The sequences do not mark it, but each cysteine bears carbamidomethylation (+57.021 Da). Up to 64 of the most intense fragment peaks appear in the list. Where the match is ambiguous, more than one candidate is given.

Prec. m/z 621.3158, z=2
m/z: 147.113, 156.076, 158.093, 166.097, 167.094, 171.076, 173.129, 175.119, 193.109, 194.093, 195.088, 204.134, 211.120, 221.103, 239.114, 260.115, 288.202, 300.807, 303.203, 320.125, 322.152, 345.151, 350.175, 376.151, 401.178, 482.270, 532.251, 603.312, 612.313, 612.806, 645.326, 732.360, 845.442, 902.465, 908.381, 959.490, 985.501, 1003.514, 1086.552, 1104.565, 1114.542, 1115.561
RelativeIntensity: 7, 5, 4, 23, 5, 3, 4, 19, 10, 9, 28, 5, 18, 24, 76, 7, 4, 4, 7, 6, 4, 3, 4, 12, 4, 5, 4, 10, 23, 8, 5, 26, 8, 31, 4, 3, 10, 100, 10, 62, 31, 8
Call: HTTGLSLNNER
Estimated probability: 99%
Modified residues: none
Molecular formula: C50H84N18O19
Error: +0.8 ppm
Bonds covered: 8 of 10
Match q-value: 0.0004
Source protein: Microsomal triglyceride transfer protein large subunit (Mttp, D4A1W8)
Location: 22-32
Precursor neutral mass: 1240.617 Da
Annotated peaks: y1-NH3 158.093, y1 175.119, a2 211.120, b2-H2O 221.103, b2 239.114, b3-H2O 322.152, y3-NH3 401.178, y4 532.251, p-H2O++ 612.313, p-NH3++ 612.806, y5 645.326, y6 732.360, y7 845.442, y8 902.465, y9-H2O 985.501, y9 1003.514, y10-H2O 1086.552, y10 1104.565

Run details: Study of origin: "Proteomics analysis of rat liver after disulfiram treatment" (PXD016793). The sample derives from Rattus norvegicus. Sample details: strain: Sprague-Dawley; material: liver; treatment: none (standard diet alone); dose: 0 mg/kg body weight; medium: standard diet; time: 12 weeks. The enzyme used for digestion was trypsin. Instrument = Q Exactive; fragmentation = HCD.